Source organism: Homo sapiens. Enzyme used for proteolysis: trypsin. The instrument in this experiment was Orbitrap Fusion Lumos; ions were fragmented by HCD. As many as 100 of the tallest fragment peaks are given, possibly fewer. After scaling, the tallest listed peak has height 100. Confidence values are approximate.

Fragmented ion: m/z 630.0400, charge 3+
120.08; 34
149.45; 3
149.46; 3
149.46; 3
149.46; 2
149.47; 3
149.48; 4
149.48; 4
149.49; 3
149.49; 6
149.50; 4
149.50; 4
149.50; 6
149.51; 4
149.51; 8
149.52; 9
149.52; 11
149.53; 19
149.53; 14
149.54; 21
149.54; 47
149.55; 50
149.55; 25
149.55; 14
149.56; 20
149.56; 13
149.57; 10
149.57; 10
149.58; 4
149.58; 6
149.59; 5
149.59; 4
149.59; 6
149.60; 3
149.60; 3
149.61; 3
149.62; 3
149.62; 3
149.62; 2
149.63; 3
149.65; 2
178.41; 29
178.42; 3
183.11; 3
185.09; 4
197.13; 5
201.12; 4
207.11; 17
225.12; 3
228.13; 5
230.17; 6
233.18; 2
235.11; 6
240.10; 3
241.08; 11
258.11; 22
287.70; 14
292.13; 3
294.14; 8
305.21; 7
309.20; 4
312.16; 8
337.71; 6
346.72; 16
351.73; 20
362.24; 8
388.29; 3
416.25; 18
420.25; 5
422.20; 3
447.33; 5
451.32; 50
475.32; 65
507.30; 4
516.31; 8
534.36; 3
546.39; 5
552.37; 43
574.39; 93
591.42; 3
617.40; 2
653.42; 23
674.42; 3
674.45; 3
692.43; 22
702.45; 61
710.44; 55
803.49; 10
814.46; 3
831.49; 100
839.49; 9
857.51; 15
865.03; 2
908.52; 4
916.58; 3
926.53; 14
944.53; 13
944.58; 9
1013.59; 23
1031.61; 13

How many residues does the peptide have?
12 residues long.

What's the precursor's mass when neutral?
The calculation (m/z − 1.00728) × 3 returns 1887.098 Da.

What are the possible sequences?
(+304.21)-GLVQEISFGTTK(+304.21) (prob. 99%)

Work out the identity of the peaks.
ion	m/z
immonium F	120.08
internal IS-H2O	183.11
internal IS	201.12
internal SF-CO	207.11
internal VQ	228.13
internal SF	235.11
internal QE-H2O	240.10
internal QE	258.11
internal SFG	292.13
whole tag	305.21
y4-H2O^2+	346.72
b1	362.24
y5-H2O^2+	420.25
a2	447.33
y1	451.32
b2	475.32
y2-H2O	534.36
a3	546.39
y2	552.37
b3	574.39
y3	653.42
a4	674.45
y4-H2O	692.43
b4	702.45
y4	710.44
a5	803.49
b5-NH3	814.46
b5	831.49
y5-H2O	839.49
y5	857.51
a6	916.58
y6-H2O	926.53
y6	944.53
b6	944.58
b7-H2O	1013.59
b7	1031.61

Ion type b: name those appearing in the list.
b1, b2, b3, b4, b5, b6 and b7.

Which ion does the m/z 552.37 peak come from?
m/z: 552.37 | Ion: y2 | Description: the last 2 residues (TK), charge 1+